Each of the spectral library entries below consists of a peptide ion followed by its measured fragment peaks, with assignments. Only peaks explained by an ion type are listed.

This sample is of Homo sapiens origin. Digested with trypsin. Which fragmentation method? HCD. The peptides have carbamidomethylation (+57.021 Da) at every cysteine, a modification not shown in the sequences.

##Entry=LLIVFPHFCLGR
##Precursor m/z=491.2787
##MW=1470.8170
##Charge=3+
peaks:
110.071;4 imm(H)
120.081;14 imm(F)
175.119;5 y1+
185.165;22 internal IV-CO
199.181;82 a2+
207.124;3 internal PH-CO
213.160;27 internal IV
219.149;9 internal VF-CO
227.176;44 b2+
235.119;12 internal PH
245.129;2 internal FP
247.144;4 internal VF
285.135;2 internal HF
326.245;5 internal LIV
340.259;2 b3+
360.227;2 internal IVF
382.188;3 internal FPH
395.195;66 y6++
443.722;100 y7++
505.256;8 y4+
517.256;41 y8++
566.789;16 y9++
623.333;24 y10++
652.324;32 y5+
679.873;6 y11++
789.384;20 y6+
886.437;77 y7+
1033.506;20 y8+
1132.578;5 y9+
Assignment confidence: 99%

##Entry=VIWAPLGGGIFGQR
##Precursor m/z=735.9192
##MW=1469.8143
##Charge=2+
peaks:
120.081;28 imm(F)
141.103;4 internal AP-CO
159.092;56 imm(W)
169.097;3 internal AP
171.113;3 internal LG
175.120;5 y1+
183.150;14 internal PL-CO
185.165;23 a2+
211.145;9 internal PL
213.160;18 b2+
228.135;10 internal LGG
230.130;6 internal WA-CO
258.126;10 internal WA
268.167;3 internal PLG
282.182;5 internal APL
371.208;4 internal IWA
399.241;28 b3+
470.278;19 b4+
501.282;29 y10++
507.271;5 y4+
536.801;4 y11++
791.419;28 y8+
904.504;9 y9+
984.539;4 y10-NH3+
1001.556;100 y10+
1072.594;17 y11+
1258.675;11 y12+
Assignment confidence: 99%

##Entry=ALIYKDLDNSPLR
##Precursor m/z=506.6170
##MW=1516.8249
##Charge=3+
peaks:
136.076;26 imm(Y)
157.134;100 a2+
175.119;23 y1+
183.150;3 internal PL-CO
185.129;40 b2+
211.144;3 internal PL
244.132;3 internal KD
249.160;25 internal IY-CO
277.155;5 internal IY
288.202;3 y2+
292.166;23 internal YK
298.212;3 b3+
368.231;6 y3-NH3+
385.256;43 y3+
407.195;6 internal YKD
472.291;24 y4+
520.279;20 y9-H2O++
529.286;60 y9++
568.321;4 y5-H2O+
586.333;53 y5+
602.304;6 y10-NH3++
610.817;42 y10++
658.848;5 y11-NH3++
667.362;29 y11++
701.359;34 y6+
814.442;38 y7+
911.455;6 y8-H2O+
912.449;12 y8-NH3+
929.467;91 y8+
932.510;4 b8+
1057.560;31 y9+
1220.625;4 y10+
Assignment confidence: 99%

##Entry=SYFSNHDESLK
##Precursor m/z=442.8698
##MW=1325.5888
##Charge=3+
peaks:
102.055;7 imm(E)
110.071;13 imm(H)
120.081;41 imm(F)
129.102;38 y1-H2O+
130.086;22 y1-NH3+
136.075;70 imm(Y)
147.112;32 y1+
173.128;3 internal SL-CO
201.123;3 internal SL
207.112;16 internal FS-CO
223.107;100 a2+
235.107;6 internal FS
251.102;7 b2+
260.196;16 y2+
347.228;3 y3+
364.682;5 y6++
421.702;6 y7++
456.214;3 y8-H2O++
456.706;5 y8-NH3++
465.219;13 y8++
476.270;3 y4+
529.747;4 y9-H2O++
530.238;8 y9-NH3++
538.753;22 y9++
591.294;4 y5+
728.355;7 y6+
842.399;3 y7+
Assignment confidence: 99%

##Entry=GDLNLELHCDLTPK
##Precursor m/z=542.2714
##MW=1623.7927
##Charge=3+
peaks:
129.102;14 y1-H2O+
145.061;12 a2+
147.112;14 y1+
173.055;19 b2+
200.139;26 internal LN-CO
201.123;21 internal DL-CO
215.139;8 internal LT
226.154;20 y2-H2O+
228.134;40 internal LN
229.118;11 internal DL
243.133;11 internal LE
244.165;100 y2+
251.149;8 internal LH
286.139;7 b3+
298.096;4 internal HC
345.213;11 y3+
357.176;14 internal NLE
380.192;3 internal ELH
382.171;3 b4-H2O+
383.155;3 b4-NH3+
435.709;26 y7++
440.283;8 y4-H2O+
458.295;10 y4+
470.261;4 internal LNLE
492.252;21 y8++
526.205;7 internal LHCD
547.767;17 y9-H2O++
556.773;14 y9++
573.325;9 y5+
613.315;34 y10++
661.331;7 y11-H2O++
661.824;21 y11-NH3++
670.335;31 y11++
715.340;4 y6-H2O+
726.876;7 y12++
727.381;11 y12++ isotope
733.354;30 y6+
870.409;34 y7+
983.492;22 y8+
1112.548;11 y9+
Assignment confidence: 99%